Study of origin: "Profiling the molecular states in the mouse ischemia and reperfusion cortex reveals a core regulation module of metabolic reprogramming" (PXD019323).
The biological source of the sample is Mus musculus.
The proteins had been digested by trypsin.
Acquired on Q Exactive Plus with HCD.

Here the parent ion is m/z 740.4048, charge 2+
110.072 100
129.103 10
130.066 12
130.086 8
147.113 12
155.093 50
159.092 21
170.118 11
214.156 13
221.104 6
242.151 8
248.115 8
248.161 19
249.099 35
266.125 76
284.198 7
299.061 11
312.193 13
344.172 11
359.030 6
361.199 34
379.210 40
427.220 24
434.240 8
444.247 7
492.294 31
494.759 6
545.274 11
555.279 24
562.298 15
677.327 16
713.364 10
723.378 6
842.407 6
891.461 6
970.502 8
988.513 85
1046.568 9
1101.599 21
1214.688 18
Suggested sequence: HQILPK[hydroxyisobutyryl]DQWTK
Match confidence: very likely
Modified residues: hydroxyisobutyrylation on K6
Calculated monoisotopic mass: 1478.7882 Da
Mass error: +4.6 ppm
Explained intensity: 84%
Backbone bonds with an ion: 9 of 10
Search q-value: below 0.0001
Protein match: Cytochrome b-c1 complex subunit 7 (Uqcrb, Q9D855)
Position in protein: 73-83
Measured neutral mass: 1478.795 Da
Residues the ladder does not order: H1-Q2
Fragment ions:
m/z 110.072: imm. H
m/z 129.103: y1-H2O+
m/z 130.086: y1-NH3+
m/z 147.113: y1+
m/z 159.092: imm. W
m/z 214.156: int(QI-CO)
m/z 242.151: int(QI)
m/z 248.115: b2-H2O+
m/z 248.161: y2+
m/z 249.099: b2-NH3+
m/z 266.125: b2+
m/z 284.198: int(PK[hydroxyisobutyryl]-CO)
m/z 312.193: int(PK[hydroxyisobutyryl])
m/z 361.199: b3-H2O+
m/z 379.210: b3+
m/z 427.220: int(PK[hydroxyisobutyryl]D)
m/z 434.240: y3+
m/z 492.294: b4+
m/z 494.759: y7++
m/z 545.274: y4-NH3+
m/z 555.279: int(PK[hydroxyisobutyryl]DQ)
m/z 562.298: y4+
m/z 677.327: y5+
m/z 842.407: int(PK[hydroxyisobutyryl]DQWT)
m/z 891.461: y6+
m/z 970.502: y7-H2O+
m/z 988.513: y7+
m/z 1046.568: b8+
m/z 1101.599: y8+
m/z 1214.688: y9+